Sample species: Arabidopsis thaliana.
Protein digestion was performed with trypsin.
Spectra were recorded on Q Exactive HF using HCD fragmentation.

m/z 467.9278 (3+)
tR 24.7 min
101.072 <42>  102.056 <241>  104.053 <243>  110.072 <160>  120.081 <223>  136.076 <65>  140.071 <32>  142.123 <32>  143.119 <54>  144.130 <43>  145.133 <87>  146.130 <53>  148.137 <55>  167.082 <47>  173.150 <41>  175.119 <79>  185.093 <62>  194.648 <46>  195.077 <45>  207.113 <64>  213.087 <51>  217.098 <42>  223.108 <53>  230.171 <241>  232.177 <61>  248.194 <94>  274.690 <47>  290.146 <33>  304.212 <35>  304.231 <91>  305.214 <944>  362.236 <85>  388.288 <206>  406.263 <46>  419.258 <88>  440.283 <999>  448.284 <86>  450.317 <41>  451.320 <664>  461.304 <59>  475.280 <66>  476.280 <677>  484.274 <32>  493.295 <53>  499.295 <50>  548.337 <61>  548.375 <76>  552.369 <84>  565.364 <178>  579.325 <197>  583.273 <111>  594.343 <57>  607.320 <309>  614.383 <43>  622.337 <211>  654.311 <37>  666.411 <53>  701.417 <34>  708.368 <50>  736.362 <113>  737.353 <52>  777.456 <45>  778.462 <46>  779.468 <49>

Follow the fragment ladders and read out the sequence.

The neutral mass of the precursor (m/z 467.9278, 3+) is 1400.762 Da.

y series | from C-terminus | start H2O + H+ (19.018):
y1 451.320: +432.302 = K(+304.21)
y2 565.364: +114.044 = N
y3 666.411: +101.047 = T
From the last y ion to the intact peptide (MH+): 735.36 = unidentified residues

b series read N-terminus first; origin at a proton (1.007):
b1 362.236: +361.229 = G with the terminal +304.21
b2 419.258: +57.022 = G
b3 476.280: +57.022 = G
b4 607.320: +131.040 = M
b5 736.362: +129.042 = E
The last b ion falls 647.40 short of MH+ minus water, which corresponds to unidentified residues

Result: (+304.21)-GGGMETNK(+304.21), 1400.758 Da (calculated).

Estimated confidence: 99%
Peak annotations:
| m/z | ion |
|---|---|
| 102.056 | immonium E |
| 104.053 | immonium M |
| 305.214 | intact tag |
| 362.236 | b1+ |
| 419.258 | b2+ |
| 448.284 | a3+ |
| 451.320 | y1+ |
| 476.280 | b3+ |
| 548.337 | y2-NH3+ |
| 565.364 | y2+ |
| 579.325 | a4+ |
| 607.320 | b4+ |
| 666.411 | y3+ |
| 708.368 | a5+ |
| 736.362 | b5+ |